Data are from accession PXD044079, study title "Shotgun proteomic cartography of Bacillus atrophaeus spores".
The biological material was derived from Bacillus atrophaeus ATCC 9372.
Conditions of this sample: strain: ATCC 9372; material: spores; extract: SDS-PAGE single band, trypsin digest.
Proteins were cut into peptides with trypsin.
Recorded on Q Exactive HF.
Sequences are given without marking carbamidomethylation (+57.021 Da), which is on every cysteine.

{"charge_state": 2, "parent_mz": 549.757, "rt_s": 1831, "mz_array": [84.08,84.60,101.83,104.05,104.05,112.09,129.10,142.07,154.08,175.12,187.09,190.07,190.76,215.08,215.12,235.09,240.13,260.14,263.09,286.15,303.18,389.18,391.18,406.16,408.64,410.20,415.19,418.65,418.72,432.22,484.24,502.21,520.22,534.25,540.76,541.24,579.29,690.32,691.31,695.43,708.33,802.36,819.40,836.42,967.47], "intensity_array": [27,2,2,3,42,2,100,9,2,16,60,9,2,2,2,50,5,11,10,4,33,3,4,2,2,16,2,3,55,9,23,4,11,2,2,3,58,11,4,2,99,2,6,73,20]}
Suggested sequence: MMKEFEQR 99%
Mods: none; Monoisotopic mass: 1097.4998 Da; Explained intensity: 75%; Backbone bonds with an ion: 7 of 7; Source protein: Trigger factor (tig, A0ABM5LZT8); Taxon: Bacillus atrophaeus
Fragment matches:
imm. K-NH3 84.08
imm. M 104.05
imm. R-NH3 112.09
y(1) 175.12
a(2) 235.09
internal MK 260.14
b(2) 263.09
y(2)-NH3 286.15
y(2) 303.18
internal MKE 389.18
b(3) 391.18
internal EFE 406.16
y(6)-NH3 2+ 410.20
y(3)-NH3 415.19
y(6) 2+ 418.72
y(3) 432.22
y(7) 2+ 484.24
b(4)-H2O 502.21
b(4) 520.22
internal KEFE 534.25
prec-H2O 2+ 540.76
prec-NH3 2+ 541.24
y(4) 579.29
y(5)-H2O 690.32
y(5)-NH3 691.31
y(5) 708.33
y(6)-NH3 819.40
y(6) 836.42
y(7) 967.47